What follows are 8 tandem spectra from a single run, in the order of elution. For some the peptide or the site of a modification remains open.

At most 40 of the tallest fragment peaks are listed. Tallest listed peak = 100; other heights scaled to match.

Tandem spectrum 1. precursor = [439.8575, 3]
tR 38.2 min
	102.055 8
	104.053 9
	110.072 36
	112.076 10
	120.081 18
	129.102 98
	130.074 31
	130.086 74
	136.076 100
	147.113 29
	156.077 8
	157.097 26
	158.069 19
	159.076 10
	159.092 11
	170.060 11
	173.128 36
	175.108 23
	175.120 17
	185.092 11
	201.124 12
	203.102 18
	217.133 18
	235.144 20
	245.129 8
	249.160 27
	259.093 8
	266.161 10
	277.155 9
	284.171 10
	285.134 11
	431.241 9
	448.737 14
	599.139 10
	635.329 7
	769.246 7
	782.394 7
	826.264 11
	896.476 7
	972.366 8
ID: TGETFSEDEFR
Chance of being right: 60%
Observed mass: 1316.551 Da
Fragment annotation: imm(E) at 102.055 | imm(F) at 120.081 | b2 at 159.076 | y1 at 175.120

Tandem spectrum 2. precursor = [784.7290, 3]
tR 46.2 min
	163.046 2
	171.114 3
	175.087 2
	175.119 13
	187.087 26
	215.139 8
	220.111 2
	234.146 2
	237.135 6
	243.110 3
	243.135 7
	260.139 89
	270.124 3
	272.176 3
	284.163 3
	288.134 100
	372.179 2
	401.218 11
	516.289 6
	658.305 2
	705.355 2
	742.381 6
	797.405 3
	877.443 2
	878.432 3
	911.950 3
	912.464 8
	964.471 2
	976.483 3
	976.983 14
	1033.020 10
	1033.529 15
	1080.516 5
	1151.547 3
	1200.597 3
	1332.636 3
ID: TWLEETLAGHTNRTPEQVNR
Chance of being right: 90%
Bond coverage: 5 of 19
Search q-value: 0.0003
Observed mass: 2351.165 Da
Stretches of unproven order: T1-W2, E4-T14, P15-E16, Q17-N19
Fragment annotation: y1 at 175.119 | int TL at 215.139 | int LE at 243.135 | a2 at 260.139 | b2-H2O at 270.124 | b2 at 288.134 | int LEE at 372.179 | b3 at 401.218 | y4 at 516.289 | y6 at 742.381 | y17²⁺ at 976.483 | y18²⁺ at 1033.020 | y18²⁺ 13C at 1033.529

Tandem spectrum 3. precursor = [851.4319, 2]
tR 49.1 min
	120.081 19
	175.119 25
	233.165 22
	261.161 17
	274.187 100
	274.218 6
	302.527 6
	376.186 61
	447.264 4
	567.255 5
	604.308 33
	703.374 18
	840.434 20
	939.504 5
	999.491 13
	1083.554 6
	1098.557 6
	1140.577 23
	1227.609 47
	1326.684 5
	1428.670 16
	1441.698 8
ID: LFDVSGGSVHVGGTDVR
Chance of being right: 99%
Bond coverage: 11 of 16
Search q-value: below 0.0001
Observed mass: 1700.849 Da
Stretches of unproven order: L1-F2, G7-S8, G12-D15
Fragment annotation: imm(F) at 120.081 | y1 at 175.119 | a2 at 233.165 | b2 at 261.161 | y2 at 274.187 | b3 at 376.186 | y6 at 604.308 | y7 at 703.374 | y8 at 840.434 | y9 at 939.504 | b10 at 999.491 | y11 at 1083.554 | b11 at 1098.557 | y12 at 1140.577 | y13 at 1227.609 | y14 at 1326.684 | b15 at 1428.670 | y15 at 1441.698

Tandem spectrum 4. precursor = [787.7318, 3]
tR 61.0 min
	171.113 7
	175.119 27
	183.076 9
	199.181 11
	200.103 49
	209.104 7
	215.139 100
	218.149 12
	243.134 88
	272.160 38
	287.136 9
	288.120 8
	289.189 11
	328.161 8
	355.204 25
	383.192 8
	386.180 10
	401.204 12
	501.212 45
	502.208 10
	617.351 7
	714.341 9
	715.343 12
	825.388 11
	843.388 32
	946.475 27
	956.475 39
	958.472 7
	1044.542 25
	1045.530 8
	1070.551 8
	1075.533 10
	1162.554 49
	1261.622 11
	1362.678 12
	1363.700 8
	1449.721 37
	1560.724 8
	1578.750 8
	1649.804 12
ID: LETGLAQAQSTVSEAEEKAEAAK
Chance of being right: 99%
Bond coverage: 11 of 22
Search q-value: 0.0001
Observed mass: 2360.174 Da
Stretches of unproven order: L1-E2, T3-G4, L5-Q9, A15-E17, K18-E20, A22-K23
Fragment annotation: int GL at 171.113 | int AQ at 200.103 | a2 at 215.139 | y2 at 218.149 | b2 at 243.134 | y3-NH3 at 272.160 | int AQS at 287.136 | int ETG at 288.120 | y3 at 289.189 | int QAQ at 328.161 | b4-H2O at 383.192 | b4 at 401.204 | y6 at 617.351 | y9 at 946.475 | y10 at 1075.533 | y11 at 1162.554 | y12 at 1261.622 | y13 at 1362.678 | y14 at 1449.721 | y15-NH3 at 1560.724

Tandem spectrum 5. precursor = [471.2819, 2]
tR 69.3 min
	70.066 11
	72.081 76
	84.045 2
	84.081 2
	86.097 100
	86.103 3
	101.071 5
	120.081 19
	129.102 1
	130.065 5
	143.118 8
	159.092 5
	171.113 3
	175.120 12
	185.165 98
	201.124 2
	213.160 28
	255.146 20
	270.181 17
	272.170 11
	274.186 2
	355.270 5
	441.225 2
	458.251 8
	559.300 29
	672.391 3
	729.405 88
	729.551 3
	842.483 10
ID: VLGITWPR
Chance of being right: 99%
Bond coverage: 7 of 7
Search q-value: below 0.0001
Observed mass: 940.549 Da
Stretches of unproven order: none
Fragment annotation: imm(P) at 70.066 | imm(V) at 72.081 | imm(L/I) at 86.097 | int LG-CO at 143.118 | imm(W) at 159.092 | int LG at 171.113 | y1 at 175.120 | a2 at 185.165 | b2 at 213.160 | y2-NH3 at 255.146 | b3 at 270.181 | y2 at 272.170 | y3-NH3 at 441.225 | y3 at 458.251 | y4 at 559.300 | y6 at 729.405 | y7 at 842.483

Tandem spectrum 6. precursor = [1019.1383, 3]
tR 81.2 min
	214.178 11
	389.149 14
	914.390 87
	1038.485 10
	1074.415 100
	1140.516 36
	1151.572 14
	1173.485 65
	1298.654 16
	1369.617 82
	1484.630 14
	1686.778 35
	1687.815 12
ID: LAAQYPQHEIFC[+57.0215]LDPVVC[+57.0215]PC[+57.0215]STMYR
Chance of being right: 90%
Bond coverage: 8 of 24
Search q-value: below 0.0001
Observed mass: 3054.393 Da
Stretches of unproven order: L1-E9, C12-L13, P15-V16, P19-R25
Fragment annotation: int C[+57.0215]LD at 389.149 | y7 at 914.390 | b9 at 1038.485 | y8 at 1074.415 | b10 at 1151.572 | y9 at 1173.485 | b11 at 1298.654 | y11 at 1369.617 | y12 at 1484.630 | b14 at 1686.778

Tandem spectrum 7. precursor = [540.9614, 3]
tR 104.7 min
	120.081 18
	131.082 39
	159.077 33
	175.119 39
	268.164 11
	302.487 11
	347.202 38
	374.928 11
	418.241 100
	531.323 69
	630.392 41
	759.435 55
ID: SATTMSGLLEVLATAR
Chance of being right: 90%
Bond coverage: 7 of 15
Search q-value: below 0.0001
Observed mass: 1619.862 Da
Stretches of unproven order: S1-A2, T3-L9, T14-A15
Fragment annotation: a2 at 131.082 | b2 at 159.077 | y1 at 175.119 | y3 at 347.202 | y4 at 418.241 | y5 at 531.323 | y6 at 630.392 | y7 at 759.435

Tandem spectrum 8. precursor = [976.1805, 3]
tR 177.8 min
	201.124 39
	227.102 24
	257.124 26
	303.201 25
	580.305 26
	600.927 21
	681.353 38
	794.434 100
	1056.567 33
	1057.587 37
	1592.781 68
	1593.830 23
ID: DLPESIVIVGAGAIGMEFAYVLTNYGVK
Chance of being right: 60%
Observed mass: 2925.520 Da
Fragment annotation: a2 at 201.124 | int PE at 227.102 | int GAGA at 257.124 | y3 at 303.201 | y5 at 580.305 | y6 at 681.353 | y7 at 794.434 | y9 at 1056.567

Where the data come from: Origin (species): Microbacterium sp. Sample conditions: strain: HG3. The proteins underwent trypsin digestion. MS used: Q Exactive HF.